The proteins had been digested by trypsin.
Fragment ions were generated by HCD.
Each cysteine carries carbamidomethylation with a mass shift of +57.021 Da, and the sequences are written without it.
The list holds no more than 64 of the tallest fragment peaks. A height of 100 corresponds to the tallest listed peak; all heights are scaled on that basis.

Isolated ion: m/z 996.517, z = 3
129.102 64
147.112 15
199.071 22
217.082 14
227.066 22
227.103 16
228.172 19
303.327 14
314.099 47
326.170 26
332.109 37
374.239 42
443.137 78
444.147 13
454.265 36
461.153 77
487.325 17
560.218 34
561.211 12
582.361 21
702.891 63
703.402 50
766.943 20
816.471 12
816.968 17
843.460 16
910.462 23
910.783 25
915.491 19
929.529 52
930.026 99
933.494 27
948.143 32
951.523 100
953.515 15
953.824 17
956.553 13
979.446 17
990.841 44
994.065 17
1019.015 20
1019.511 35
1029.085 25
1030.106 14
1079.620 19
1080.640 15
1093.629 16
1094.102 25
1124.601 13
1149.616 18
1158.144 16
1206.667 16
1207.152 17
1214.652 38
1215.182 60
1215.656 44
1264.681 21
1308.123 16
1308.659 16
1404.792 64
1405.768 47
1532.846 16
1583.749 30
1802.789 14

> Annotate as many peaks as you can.
m/z 129.102: y1-H2O
m/z 147.112: y1
m/z 217.082: a2
m/z 227.066: b2-H2O
m/z 227.103: int. PE
m/z 228.172: int. VK
m/z 314.099: b3-H2O
m/z 326.170: int. PEV
m/z 332.109: b3
m/z 374.239: y3
m/z 443.137: b4-H2O
m/z 454.265: int. KPEV
m/z 461.153: b4
m/z 487.325: y4
m/z 560.218: b5
m/z 702.891: y12++
m/z 766.943: y13++
m/z 816.471: y14++
m/z 816.968: y14++ 13C
m/z 929.529: y16++
m/z 930.026: y16++ 13C
m/z 951.523: y8
m/z 990.841: precursor-NH3+++
m/z 1019.015: b18++
m/z 1019.511: b18++ 13C
m/z 1029.085: y18++
m/z 1079.620: y9
m/z 1093.629: y19++
m/z 1214.652: y21++
m/z 1404.792: y12
m/z 1583.749: b14

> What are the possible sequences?
[Acetyl]-SDSEVNQEAKPEVKPEVKPETHINLK
Certainty: almost certain

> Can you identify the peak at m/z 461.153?
m/z: 461.153 | Ion: b4 | Description: the first 4 residues (SDSE), charge 1+

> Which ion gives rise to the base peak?
m/z 951.523 is due to y8, that is, the last 8 residues (PETHINLK), charge 1+.

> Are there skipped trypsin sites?
Missed sites: 0.

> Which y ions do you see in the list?
y1, y3, y4, y8, y9, y12, y13, y14, y16, y18, y19 and y21.